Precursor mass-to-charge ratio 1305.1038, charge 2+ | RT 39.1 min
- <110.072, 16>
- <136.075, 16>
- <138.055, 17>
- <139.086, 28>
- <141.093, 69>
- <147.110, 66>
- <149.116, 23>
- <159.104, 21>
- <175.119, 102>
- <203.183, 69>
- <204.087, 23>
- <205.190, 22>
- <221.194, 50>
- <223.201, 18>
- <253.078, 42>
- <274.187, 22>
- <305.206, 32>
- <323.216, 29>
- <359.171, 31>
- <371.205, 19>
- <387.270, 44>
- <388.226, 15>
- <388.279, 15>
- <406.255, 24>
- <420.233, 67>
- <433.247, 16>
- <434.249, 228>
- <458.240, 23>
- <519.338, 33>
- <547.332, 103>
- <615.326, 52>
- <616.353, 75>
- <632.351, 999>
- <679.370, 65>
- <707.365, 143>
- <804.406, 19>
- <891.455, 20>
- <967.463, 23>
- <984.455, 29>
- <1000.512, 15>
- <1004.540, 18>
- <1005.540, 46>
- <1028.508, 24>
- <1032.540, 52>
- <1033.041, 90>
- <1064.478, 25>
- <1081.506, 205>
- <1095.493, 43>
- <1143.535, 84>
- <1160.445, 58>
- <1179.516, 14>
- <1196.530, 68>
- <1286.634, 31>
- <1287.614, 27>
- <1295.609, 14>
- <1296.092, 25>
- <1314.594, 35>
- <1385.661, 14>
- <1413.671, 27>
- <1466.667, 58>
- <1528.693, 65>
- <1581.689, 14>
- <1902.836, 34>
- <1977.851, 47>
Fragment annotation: 175.12 y1; 274.19 y2; 388.23 y3; 632.35 y5; 804.41 y7; 967.46 y8; 1081.51 y9; 1196.53 y10; 1295.61 y11; 1466.67 y13; 1581.69 y14; 1902.84 y17; 434.25 b1; 547.33 b2; 707.37 b3; 891.46 b5; 1028.51 b6; 1143.54 b7; 1314.59 b9; 1413.67 b10; 1528.69 b11; 1977.85 b15; 371.21 y3-NH3; 615.33 y5-NH3; 1064.48 y9-NH3; 1179.52 y10-NH3; 406.26 a1; 519.34 a2; 679.37 a3; 1000.51 a6; 1296.09 parent-H2O++; 359.17 PFN internal; 458.24 PFNV internal; 110.07 Imm-H; 136.08 Imm-Y
Possible peptides:
  (itraq8)-ELC(cam)PSHDGNVN(deam)NYGDPFNVR (prob. 99%)
Elemental formula: C104[13C]7H165N32[15N]O38S
Calculated mass: 2608.1919 Da
Mass error: +0.4 ppm
Explained intensity: 70%
Bond coverage: 15 of 19
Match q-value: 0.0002

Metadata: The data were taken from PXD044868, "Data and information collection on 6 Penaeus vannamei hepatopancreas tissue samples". The sample comes from Penaeus vannamei. Sample conditions: material: hepatopancreas; treatment: white spot syndrome virus infection; time: 12 h post infection. Proteolysis: trypsin. For these measurements the instrument was Q Exactive HF.